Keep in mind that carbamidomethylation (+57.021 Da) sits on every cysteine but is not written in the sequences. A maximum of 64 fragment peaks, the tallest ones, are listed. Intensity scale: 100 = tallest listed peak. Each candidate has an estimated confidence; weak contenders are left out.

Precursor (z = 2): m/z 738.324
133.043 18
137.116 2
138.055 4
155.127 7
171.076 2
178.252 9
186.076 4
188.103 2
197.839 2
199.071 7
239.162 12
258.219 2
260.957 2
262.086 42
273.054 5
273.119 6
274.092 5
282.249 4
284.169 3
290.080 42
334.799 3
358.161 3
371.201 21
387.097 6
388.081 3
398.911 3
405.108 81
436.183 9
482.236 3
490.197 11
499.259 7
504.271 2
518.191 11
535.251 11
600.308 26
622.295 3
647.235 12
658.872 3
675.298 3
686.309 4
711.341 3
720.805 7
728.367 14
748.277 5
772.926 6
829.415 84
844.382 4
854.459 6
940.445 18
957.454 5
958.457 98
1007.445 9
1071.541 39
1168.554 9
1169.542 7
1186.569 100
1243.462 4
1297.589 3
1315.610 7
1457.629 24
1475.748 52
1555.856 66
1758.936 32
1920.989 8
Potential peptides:
1) CEDLETQTQSEK(+8.01), probability 99%
Mods: a heavy SILAC label on K12; Elemental formula: C51[13C]6H94N14[15N]2O27S; Monoisotopic mass: 1474.6337 Da; Share of listed intensity explained: 67%; Source protein: Podocalyxin (PODXL, O00592); Observed mass: 1474.633 Da
Fragment ions: 155.127 -> y1 +K(+8.01), 284.169 -> y2 +E, 371.201 -> y3 +S, 499.259 -> y4 +Q, 600.308 -> y5 +T, 728.367 -> y6 +Q, 829.415 -> y7 +T, 958.457 -> y8 +E, 1071.541 -> y9 +L, 1186.569 -> y10 +D, 1315.610 -> y11 +E, 290.080 -> b2 +CE, 405.108 -> b3 +D, 518.191 -> b4 +L, 647.235 -> b5 +E, 748.277 -> b6 +T, 137.116 -> y1-H2O, 482.236 -> y4-NH3, 711.341 -> y6-NH3, 940.445 -> y8-H2O, 1168.554 -> y10-H2O, 1169.542 -> y10-NH3, 1297.589 -> y11-H2O, 387.097 -> b3-H2O, 133.043 -> a1, 262.086 -> a2, 490.197 -> a4, 358.161 -> internal EDL

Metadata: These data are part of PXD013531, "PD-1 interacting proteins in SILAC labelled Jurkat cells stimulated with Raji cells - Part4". Source organism: Homo sapiens. Sample details: strain: Jurkat T cells with heavy-labelled Raji B cells; material: PD-1-OST affinity-purified complexes from cell lysate; extract: Strep-Tactin affinity purification. Cleaved with trypsin. Instrument of acquisition: Orbitrap Fusion Lumos. Fragment peaks have been charge-reduced to 1+ wherever their charge could be determined.